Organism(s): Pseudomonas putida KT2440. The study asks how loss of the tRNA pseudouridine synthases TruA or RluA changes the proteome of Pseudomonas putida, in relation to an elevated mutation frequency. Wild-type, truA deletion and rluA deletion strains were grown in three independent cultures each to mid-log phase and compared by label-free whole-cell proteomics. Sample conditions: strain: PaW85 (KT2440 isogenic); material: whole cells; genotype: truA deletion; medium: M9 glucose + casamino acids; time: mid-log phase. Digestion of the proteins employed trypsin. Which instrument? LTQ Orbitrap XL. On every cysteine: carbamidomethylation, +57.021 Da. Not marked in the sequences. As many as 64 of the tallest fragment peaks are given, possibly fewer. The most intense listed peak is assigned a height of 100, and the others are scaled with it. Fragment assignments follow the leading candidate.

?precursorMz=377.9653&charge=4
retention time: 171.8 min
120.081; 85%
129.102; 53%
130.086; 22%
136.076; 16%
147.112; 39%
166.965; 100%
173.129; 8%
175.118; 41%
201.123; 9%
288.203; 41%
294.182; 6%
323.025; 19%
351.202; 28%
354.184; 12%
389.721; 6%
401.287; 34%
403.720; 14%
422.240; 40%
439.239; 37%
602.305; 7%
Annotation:
ion	m/z
y1	147.112
y2	294.182
y3	351.202
y4	422.240
b5++	354.184
b6++	403.720
b7++	439.239
y1-H2O	129.102
y1-NH3	130.086
immonium F	120.081
Top hit: FKFFHVAPLAGFK (near certain)
Modified residues: none
Molecular formula: C78H109N17O14
Monoisotopic mass: 1507.8340 Da
Mass error: -1.3 ppm
Matched intensity: 54%
Protein match: Beta-monoglucosyldiacylglycerol synthase (PP_1526, Q88MP4)
Measured neutral mass: 1507.832 Da
Order taken from the database: F1-H5, P8-L9